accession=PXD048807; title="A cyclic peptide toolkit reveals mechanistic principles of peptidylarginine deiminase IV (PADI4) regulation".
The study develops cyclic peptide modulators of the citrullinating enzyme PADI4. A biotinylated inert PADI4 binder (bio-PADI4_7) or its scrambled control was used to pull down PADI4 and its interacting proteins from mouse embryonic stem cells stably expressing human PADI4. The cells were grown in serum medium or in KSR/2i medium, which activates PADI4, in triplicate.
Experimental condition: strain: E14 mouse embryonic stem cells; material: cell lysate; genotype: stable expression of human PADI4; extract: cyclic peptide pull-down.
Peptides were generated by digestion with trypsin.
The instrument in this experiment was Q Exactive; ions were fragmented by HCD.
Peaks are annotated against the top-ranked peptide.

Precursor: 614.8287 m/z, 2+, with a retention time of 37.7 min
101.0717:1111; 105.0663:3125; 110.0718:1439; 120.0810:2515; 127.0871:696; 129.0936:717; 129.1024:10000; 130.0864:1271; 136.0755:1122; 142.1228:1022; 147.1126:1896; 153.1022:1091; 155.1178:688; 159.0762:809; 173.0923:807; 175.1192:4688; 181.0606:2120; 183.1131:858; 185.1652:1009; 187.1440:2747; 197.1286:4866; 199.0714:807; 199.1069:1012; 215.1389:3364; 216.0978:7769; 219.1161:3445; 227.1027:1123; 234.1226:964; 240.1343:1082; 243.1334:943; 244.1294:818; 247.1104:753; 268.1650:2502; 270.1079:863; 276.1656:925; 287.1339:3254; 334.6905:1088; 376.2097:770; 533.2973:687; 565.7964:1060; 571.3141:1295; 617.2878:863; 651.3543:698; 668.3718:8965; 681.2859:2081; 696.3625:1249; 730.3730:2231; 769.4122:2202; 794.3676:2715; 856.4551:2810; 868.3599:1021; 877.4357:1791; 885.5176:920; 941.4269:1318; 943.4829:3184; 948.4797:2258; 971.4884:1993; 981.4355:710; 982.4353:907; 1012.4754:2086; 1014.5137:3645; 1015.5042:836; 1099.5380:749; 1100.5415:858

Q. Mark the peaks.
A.
y1: 175.1192
y5: 571.3141
y6: 668.3718
y6²⁺: 334.6905
y7: 769.4122
y8: 856.4551
y9: 943.4829
y10: 1014.5137
b2: 215.1389
y6-NH3: 651.3543
y7-H2O²⁺: 376.2097
b2-H2O: 197.1286
b3-H2O: 268.1650
a2: 187.1440

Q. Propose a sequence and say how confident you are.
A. LTASSTPPALDR, 0.99

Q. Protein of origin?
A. Exportin-4 (Xpo4, Q9ESJ0), residues 1116 to 1127.